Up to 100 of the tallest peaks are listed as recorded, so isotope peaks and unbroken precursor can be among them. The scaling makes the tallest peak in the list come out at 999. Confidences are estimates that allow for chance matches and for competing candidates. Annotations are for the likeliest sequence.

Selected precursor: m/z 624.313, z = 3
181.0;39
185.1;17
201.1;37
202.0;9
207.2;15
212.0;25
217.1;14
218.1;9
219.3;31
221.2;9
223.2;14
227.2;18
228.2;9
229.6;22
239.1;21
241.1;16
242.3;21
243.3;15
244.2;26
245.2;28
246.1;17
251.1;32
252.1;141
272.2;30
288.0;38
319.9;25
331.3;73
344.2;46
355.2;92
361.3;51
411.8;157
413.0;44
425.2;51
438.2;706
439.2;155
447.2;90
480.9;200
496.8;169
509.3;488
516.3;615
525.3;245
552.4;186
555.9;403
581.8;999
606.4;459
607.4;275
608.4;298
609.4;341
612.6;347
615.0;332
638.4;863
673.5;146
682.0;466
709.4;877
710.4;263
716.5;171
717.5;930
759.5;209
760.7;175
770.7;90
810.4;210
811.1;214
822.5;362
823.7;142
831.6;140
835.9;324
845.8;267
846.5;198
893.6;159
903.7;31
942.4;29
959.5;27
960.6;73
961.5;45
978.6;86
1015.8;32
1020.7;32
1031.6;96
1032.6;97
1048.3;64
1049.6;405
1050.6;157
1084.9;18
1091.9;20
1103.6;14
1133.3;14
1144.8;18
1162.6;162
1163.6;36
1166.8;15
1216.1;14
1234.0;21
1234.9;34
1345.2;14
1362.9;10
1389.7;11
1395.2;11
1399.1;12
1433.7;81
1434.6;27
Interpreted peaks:
- 252.1: y2
- 438.2: y3
- 509.3: y4
- 638.4: y5
- 319.9: y5^2
- 709.4: y6
- 355.2: y6^2
- 822.5: y7
- 411.8: y7^2
- 893.6: y8
- 447.2: y8^2
- 331.3: b3
- 978.6: b9
- 1049.6: b10
- 525.3: b10^2
- 1162.6: b11
- 581.8: b11^2
- 682.0: b13^2
- 1433.7: b14
- 717.5: b14^2
- 810.4: b15^2
- 845.8: b16^2
- 480.9: b9-H2O^2
- 1031.6: b10-H2O
- 516.3: b10-H2O^2
- 608.4: b12-H2O^2
- 710.4: y6 iso1
- 1050.6: b10 iso1
- 1163.6: b11 iso1
- 1434.6: b14 iso1
Hits:
1. AVC[Carbamidomethyl]MLSNTTAIAEAWAR[Label:13C(6)] - 99%
Share of listed intensity explained: 62%
Precursor neutral mass: 1869.917 Da

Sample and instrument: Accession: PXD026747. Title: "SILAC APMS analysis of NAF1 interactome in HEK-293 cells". This sample is of Homo sapiens origin. Affinity purification of GFP-tagged H/ACA RNP proteins (NAF1, NHP2, GAR1) from inducible HEK293 cells with SILAC labelling against control cells without the tagged protein. The aim is to map the interactome and the assembly intermediates of box H/ACA RNPs. Recorded for this sample: strain: Flp-In T-REx 293; material: cells; time: 3 h induction. Digestion enzyme: trypsin. Acquisition instrument: LTQ Orbitrap Elite. MS2 resolution: low (0.5 m/z tolerance).